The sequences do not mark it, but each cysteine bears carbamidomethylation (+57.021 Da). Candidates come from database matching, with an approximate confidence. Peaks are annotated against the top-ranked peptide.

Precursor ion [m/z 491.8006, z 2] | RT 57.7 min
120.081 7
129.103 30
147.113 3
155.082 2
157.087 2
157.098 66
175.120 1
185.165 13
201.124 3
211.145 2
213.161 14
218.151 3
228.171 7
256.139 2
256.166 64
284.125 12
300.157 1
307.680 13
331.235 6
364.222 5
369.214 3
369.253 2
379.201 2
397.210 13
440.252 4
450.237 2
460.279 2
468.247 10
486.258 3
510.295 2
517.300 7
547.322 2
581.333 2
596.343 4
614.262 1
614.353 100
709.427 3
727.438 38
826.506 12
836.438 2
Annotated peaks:
* 147.113 = y1 +K
* 218.151 = y2 +A
* 331.235 = y3 +L
* 460.279 = y4 +E
* 517.300 = y5 +G
* 614.353 = y6 +P
* 307.680 = y6²⁺
* 727.438 = y7 +L
* 364.222 = y7²⁺
* 826.506 = y8 +V
* 157.098 = b1 +[+43.0058]-L
* 256.166 = b2 +V
* 369.253 = b3 +L
* 201.124 = y2-NH3
* 596.343 = y6-H2O
* 709.427 = y7-H2O
* 129.103 = a1
* 228.171 = a2
* 155.082 = int PG
* 185.165 = int VL-CO
* 211.145 = int LP
* 213.161 = int VL
* 284.125 = int PGE
* 300.157 = int GEL
* 397.210 = int LPGE
* 468.247 = int PGELA
Peptide candidates:
  [+43.0058]-LVLPGELAK | 0.85
Calculated monoisotopic mass: 981.5859 Da
Mass error: +0.8 ppm
Share of listed intensity explained: 93%
Bond coverage: 8 of 8
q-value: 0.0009
Precursor neutral mass: 981.587 Da

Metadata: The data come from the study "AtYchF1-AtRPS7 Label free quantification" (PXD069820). This sample is of Arabidopsis thaliana origin. Total protein from 11-day-old whole seedlings, chloroform-methanol precipitation, urea lysis, DTT/iodoacetamide, overnight tryptic digestion, C18 desalting; label-free LC-MS/MS on an Orbitrap Fusion Lumos. Recorded for this sample: material: whole seedlings; time: 11 days old. Peptides were generated by digestion with trypsin. These are HCD spectra acquired on Orbitrap Fusion Lumos.